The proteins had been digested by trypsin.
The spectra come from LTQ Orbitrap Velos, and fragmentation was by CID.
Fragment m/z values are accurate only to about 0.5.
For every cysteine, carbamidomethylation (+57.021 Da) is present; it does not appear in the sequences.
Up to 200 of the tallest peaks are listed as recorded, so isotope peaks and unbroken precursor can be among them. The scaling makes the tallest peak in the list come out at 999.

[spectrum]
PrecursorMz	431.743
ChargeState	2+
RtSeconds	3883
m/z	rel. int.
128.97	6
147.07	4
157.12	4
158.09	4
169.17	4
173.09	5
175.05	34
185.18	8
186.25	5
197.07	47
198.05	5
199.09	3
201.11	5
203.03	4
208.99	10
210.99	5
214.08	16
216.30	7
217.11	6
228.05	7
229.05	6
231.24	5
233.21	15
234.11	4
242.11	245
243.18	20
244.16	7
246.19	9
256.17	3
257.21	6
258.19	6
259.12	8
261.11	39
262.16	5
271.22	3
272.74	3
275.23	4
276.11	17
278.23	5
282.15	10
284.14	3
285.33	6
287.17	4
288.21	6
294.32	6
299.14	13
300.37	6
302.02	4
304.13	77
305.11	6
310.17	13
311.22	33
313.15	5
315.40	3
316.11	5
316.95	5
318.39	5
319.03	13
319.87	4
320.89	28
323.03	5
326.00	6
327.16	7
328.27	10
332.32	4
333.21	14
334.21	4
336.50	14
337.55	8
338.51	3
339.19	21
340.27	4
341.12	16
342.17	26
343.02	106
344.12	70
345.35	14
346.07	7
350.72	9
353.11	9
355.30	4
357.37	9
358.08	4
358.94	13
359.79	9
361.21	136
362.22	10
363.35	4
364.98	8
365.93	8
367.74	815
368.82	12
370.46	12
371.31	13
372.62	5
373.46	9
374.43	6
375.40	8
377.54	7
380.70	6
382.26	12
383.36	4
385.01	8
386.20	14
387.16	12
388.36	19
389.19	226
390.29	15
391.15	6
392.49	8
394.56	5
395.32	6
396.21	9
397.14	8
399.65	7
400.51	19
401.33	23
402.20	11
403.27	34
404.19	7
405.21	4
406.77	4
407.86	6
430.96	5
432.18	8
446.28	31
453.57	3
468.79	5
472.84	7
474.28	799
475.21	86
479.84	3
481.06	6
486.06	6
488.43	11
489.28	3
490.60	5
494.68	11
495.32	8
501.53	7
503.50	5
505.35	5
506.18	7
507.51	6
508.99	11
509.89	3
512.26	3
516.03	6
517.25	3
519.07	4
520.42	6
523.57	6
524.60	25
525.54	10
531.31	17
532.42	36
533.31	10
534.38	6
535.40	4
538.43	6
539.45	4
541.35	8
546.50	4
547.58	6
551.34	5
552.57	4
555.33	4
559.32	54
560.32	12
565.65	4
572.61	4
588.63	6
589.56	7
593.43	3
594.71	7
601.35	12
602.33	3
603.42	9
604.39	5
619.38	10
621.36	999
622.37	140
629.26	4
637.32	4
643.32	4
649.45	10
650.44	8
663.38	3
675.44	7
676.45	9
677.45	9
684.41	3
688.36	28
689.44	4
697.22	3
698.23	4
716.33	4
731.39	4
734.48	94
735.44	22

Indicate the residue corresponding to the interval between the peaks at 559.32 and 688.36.
Delta = 129.04; match: glutamate (E) (residue mass 129.04).

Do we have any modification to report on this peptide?
Nope.

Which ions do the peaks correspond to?
175.05 (y1+ +R), 304.13 (y2+ +E), 474.28 (y4+ +GL), 621.36 (y5+ +F), 311.22 (y5++), 734.48 (y6+ +I), 367.74 (y6++), 403.27 (y7++ +A), 242.11 (b3+ +GAI), 389.19 (b4+ +F), 446.28 (b5+ +G), 559.32 (b6+ +L), 688.36 (b7+ +E), 361.21 (a4+), 390.29 (b4+ isotope), 475.21 (y4+ isotope), 560.32 (b6+ isotope), 622.37 (y5+ isotope), 689.44 (b7+ isotope), 735.44 (y6+ isotope)

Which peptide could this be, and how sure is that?
- GAIFGLER (0.99)

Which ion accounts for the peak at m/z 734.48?
The ion y6+ gives the peak at m/z 734.48; it corresponds to the last 6 residues (IFGLER), charge 1+.

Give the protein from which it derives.
Glycerol kinase (glpK, Q600T4, Mesomycoplasma hyopneumoniae), residues 371 to 378.